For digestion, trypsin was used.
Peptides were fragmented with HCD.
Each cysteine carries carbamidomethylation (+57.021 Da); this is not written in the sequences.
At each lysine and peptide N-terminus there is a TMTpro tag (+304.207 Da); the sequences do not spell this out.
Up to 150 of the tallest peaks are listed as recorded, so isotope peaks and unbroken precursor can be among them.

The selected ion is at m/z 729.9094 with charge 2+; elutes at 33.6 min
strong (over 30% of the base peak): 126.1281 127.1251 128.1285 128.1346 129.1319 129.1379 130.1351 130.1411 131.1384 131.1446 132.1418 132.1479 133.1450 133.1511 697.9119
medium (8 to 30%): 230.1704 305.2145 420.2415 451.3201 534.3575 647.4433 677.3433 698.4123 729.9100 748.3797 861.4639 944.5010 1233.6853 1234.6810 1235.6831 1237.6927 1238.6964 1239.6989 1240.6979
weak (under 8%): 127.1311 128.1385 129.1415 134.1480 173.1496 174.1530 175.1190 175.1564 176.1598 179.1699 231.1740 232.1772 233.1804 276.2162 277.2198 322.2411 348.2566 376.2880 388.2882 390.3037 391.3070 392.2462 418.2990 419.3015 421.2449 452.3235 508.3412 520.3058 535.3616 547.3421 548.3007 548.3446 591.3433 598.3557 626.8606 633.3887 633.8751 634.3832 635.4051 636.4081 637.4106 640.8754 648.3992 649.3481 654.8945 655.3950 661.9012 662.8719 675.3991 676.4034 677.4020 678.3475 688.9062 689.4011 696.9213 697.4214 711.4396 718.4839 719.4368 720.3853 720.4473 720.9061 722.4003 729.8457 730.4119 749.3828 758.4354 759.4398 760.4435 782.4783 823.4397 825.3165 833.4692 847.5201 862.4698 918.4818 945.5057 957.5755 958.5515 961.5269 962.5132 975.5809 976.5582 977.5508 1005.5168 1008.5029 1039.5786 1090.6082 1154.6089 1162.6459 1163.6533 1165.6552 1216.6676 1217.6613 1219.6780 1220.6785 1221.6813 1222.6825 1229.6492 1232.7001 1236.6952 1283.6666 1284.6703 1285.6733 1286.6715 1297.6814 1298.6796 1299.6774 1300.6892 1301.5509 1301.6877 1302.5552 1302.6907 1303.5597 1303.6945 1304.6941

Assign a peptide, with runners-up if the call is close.
  DQEALM[+15.9949]K (99%)

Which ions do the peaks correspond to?
y1 = 451.3201, y2 = 598.3557, y3 = 711.4396, y4 = 782.4783, y6 = 1039.5786, b1 = 420.2415, b2 = 548.3007, b3 = 677.3433, b4 = 748.3797, b5 = 861.4639, b6 = 1008.5029, y2-CH4SO = 534.3575, y3-CH4SO = 647.4433, y4-CH4SO = 718.4839, y5-CH4SO = 847.5201, y6-CH4SO = 975.5809, b6-CH4SO = 944.5010, a1 = 392.2462, a2 = 520.3058, a3 = 649.3481, a4 = 720.3853, a5 = 833.4692, parent-CH4SO^2+ = 697.9119, parent-H2O^2+ = 720.9061, parent^2+ = 729.9100, tag ion = 305.2145, reporter = 126.1281, reporter = 127.1251, reporter = 127.1311, reporter = 128.1285, reporter = 128.1346, reporter = 128.1385, reporter = 129.1319, reporter = 129.1379, reporter = 129.1415, reporter = 130.1351, reporter = 130.1411, reporter = 131.1384, reporter = 131.1446, reporter = 132.1418, reporter = 132.1479, reporter = 133.1450, reporter = 133.1511, reporter = 134.1480, b1 isotope = 421.2449, y1 isotope = 452.3235, y2-CH4SO isotope = 535.3616, b3 isotope = 678.3475, parent-CH4SO^2+ isotope = 698.4123, parent^2+ isotope = 730.4119, b4 isotope = 749.3828, b5 isotope = 862.4698, b6-CH4SO isotope = 945.5057

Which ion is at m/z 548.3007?
The ion b2 gives the peak at m/z 548.3007; it corresponds to the first 2 residues (DQ), charge 1+.

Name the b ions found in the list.
b1, b2, b3, b4, b5 and b6.

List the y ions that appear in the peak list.
y1, y2, y3, y4 and y6.

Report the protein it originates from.
Myb-binding protein 1A (MYBBP1A, Q9BQG0, Homo sapiens), residues 152 to 158.